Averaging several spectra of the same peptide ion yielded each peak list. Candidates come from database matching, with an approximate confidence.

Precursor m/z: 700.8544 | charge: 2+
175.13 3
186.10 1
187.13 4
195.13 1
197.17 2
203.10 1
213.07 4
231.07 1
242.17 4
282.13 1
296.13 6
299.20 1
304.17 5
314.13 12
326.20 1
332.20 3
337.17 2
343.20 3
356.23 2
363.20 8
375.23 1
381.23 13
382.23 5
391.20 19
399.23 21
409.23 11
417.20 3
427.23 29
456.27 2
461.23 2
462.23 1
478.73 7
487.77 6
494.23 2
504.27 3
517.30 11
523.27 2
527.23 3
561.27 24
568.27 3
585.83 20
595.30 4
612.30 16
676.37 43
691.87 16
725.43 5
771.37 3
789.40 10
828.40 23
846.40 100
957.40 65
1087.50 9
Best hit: E[Glu->pyro-Glu]TTIQGLDGLSER
Certainty: 0.99
Calculated monoisotopic mass: 1399.6943 Da | Bond coverage: 11 of 12 | Protein match: Fructose-bisphosphate aldolase B (Aldob, P00884) | Species: Rattus norvegicus | Order not shown by the fragments: E1-T2
What each peak is: 175.13: y1; 213.07: b2; 296.13: b3-H2O; 304.17: y2; 314.13: b3; 391.20: y3; 399.23: a4; 409.23: b4-H2O; 427.23: b4; 478.73: y9-H2O++; 487.77: y9++; 504.27: y4; 527.23: a5; 561.27: y5; 585.83: y11-H2O++; 595.30: b6-NH3; 612.30: b6; 676.37: y6; 691.87: parent-H2O++; 725.43: b7; 771.37: y7-H2O; 789.40: y7; 828.40: y8-H2O; 846.40: y8; 957.40: y9-NH3; 1087.50: y10

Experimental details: The specimen is from Rattus norvegicus. The technique used to fragment the peptides was CID. MS2 resolution: low (0.5 m/z tolerance).